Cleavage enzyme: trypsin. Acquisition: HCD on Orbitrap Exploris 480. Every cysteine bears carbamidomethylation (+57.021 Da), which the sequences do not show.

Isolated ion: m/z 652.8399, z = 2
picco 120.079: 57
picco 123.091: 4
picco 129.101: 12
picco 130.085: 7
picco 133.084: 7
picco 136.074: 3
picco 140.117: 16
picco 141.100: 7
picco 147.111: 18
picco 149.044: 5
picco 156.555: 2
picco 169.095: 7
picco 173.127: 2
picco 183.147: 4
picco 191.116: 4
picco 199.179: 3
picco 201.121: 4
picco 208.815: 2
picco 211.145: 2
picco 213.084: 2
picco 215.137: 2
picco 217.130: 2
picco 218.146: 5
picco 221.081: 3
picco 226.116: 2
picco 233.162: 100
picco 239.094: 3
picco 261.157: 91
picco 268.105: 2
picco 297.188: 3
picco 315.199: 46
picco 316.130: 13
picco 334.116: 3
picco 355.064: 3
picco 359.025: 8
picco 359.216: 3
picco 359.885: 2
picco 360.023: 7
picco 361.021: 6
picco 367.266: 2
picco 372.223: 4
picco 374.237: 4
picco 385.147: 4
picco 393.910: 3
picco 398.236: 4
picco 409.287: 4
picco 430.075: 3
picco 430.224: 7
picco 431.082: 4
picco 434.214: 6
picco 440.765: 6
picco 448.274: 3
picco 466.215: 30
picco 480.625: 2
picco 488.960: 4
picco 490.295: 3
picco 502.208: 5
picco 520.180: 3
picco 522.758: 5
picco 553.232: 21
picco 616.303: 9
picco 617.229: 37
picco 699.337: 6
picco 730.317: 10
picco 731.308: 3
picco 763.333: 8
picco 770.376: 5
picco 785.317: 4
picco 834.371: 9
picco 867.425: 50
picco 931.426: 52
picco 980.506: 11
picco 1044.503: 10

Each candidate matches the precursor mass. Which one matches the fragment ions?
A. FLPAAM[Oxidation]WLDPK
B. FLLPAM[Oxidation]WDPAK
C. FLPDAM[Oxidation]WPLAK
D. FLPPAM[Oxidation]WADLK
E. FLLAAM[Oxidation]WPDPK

Choice B (FLLPAM[Oxidation]WDPAK).

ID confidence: 99%
What each peak is:
ion	m/z
y1	147.111
y2	218.146
y3	315.199
y4	430.224
y5	616.303
y6	763.333
y7	834.371
y8	931.426
y8²⁺	466.215
y9	1044.503
y9²⁺	522.758
b2	261.157
b3	374.237
y1-H2O	129.101
y1-NH3	130.085
y2-NH3	201.121
y3-H2O	297.188
y6-CH4SO	699.337
y7-CH4SO	770.376
y8-CH4SO	867.425
y8-CH4SO²⁺	434.214
y9-CH4SO	980.506
a2	233.162
PA-CO internal	141.100
PA internal	169.095
DP internal	213.084
PAM[Oxidation] internal	316.130
M[Oxidation]W internal	334.116
PAM[Oxidation]W internal	502.208
AM[Oxidation]WD internal	520.180
PAM[Oxidation]WD internal	617.229
imm. F	120.079